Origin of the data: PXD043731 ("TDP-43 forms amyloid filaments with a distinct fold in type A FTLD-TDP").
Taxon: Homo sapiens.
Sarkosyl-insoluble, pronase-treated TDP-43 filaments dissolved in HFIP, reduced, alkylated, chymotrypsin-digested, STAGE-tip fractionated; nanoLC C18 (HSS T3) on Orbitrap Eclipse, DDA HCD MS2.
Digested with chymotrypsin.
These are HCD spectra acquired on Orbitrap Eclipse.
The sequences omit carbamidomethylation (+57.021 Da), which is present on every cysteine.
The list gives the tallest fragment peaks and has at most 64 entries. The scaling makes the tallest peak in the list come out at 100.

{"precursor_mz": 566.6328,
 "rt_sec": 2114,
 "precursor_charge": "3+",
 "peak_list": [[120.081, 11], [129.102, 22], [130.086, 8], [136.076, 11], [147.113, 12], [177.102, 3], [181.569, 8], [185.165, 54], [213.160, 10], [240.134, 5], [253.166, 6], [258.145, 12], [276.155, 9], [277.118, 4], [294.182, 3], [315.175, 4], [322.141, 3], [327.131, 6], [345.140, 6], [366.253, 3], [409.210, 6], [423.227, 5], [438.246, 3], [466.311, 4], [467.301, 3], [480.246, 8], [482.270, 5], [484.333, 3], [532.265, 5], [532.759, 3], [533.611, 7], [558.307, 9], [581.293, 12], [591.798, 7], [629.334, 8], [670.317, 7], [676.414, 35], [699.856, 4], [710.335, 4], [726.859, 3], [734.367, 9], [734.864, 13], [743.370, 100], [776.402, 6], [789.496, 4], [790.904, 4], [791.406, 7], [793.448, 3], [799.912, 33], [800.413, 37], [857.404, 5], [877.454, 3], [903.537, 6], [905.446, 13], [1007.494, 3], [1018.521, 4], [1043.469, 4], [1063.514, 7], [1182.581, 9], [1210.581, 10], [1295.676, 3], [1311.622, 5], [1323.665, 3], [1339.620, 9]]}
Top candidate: VISARKGEFETGFEK (99%)
PTMs: none | Monoisotopic mass: 1696.8784 Da | Precursor error: -1.1 ppm | Intensity explained: 63% | Bonds covered: 11 of 14 | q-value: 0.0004 | Precursor neutral mass: 1696.877 Da | Order not shown by the fragments: A4-K6, G7-E8
Peaks accounted for: 147.11 [y1], 276.16 [y2], 423.23 [y3], 480.25 [y4], 581.29 [y5], 710.34 [y6], 857.40 [y7], 1043.47 [y9], 699.86 [y12^2+], 743.37 [y13^2+], 799.91 [y14^2+], 533.61 [y14^3+], 213.16 [b2], 129.10 [y1-H2O], 130.09 [y1-NH3], 258.15 [y2-H2O], 734.37 [y13-H2O^2+], 734.86 [y13-NH3^2+], 790.90 [y14-H2O^2+], 791.41 [y14-NH3^2+], 629.33 [b12-H2O^2+], 185.17 [a2], 277.12 [internal-EF], 315.18 [internal-SAR], 120.08 [imm(F)], 800.41 [y14^2+ 13C]